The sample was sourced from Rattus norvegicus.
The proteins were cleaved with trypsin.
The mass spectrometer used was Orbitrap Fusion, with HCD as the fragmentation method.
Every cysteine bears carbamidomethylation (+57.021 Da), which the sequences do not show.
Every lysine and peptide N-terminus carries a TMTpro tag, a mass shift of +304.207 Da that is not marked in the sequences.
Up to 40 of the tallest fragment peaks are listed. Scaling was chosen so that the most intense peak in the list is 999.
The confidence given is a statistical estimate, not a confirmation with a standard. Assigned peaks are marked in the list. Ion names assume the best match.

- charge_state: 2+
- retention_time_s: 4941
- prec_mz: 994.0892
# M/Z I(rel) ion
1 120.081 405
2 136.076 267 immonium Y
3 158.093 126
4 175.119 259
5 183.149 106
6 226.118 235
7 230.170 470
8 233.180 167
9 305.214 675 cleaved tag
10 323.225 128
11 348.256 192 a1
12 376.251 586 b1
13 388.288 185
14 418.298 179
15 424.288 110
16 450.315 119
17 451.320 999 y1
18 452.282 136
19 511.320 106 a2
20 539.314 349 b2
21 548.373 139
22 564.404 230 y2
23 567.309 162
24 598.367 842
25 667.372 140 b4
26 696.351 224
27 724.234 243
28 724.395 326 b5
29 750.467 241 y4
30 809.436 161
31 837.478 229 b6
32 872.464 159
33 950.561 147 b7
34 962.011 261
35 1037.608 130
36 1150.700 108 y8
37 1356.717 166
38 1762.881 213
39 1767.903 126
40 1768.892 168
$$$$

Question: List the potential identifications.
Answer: AYGAGLLSSIGELK
Est. probability: 99%

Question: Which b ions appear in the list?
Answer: b1, b2, b4, b5, b6 and b7.

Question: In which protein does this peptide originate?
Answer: Tryptophan 5-hydroxylase 2 (Tph2, Q8CGU9), residues 370 to 383.

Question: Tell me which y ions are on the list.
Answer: y1, y2, y4 and y8.